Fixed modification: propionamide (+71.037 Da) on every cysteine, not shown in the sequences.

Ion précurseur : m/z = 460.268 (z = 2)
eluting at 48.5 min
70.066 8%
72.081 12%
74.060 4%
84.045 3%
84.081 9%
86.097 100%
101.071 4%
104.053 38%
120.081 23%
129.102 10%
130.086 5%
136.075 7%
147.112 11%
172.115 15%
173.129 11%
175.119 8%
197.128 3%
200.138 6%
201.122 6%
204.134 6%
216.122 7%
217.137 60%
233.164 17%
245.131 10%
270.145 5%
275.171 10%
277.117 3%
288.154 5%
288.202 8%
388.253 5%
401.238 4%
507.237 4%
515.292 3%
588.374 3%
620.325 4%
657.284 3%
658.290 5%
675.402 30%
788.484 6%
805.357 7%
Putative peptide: MLSSLLAGK, probability 99%
Theoretical neutral mass: 918.5208 Da | Matched intensity: 68% | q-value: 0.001 | Source protein: Cystathionine beta-synthase (CBS, A0A3Q1LSY7) | Taxon: Bos taurus | Observed mass: 918.521 Da | Termini: one end was not made by the enzyme
What each peak is: K-17 immonium 84.081, L/I immonium 86.097, M immonium 104.053, y1-18 129.102, y1-17 130.086, y1 147.112, int LS-28 173.129, int LS 201.122, y2 204.134, a2 217.137, b2 245.131, int LSS-18 270.145, y3 275.171, int LSS 288.154, y4 388.253, int LSSL 401.238, y6 588.374, y7 675.402, y8 788.484

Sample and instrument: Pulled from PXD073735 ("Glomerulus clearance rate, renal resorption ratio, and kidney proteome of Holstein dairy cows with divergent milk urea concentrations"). The sample material stems from Bos taurus. Experimental condition: strain: German Holstein; material: kidney cortex and medulla; medium: total mixed ration, 15% crude protein. The digesting enzyme was trypsin. The spectra were recorded on Q Exactive HF.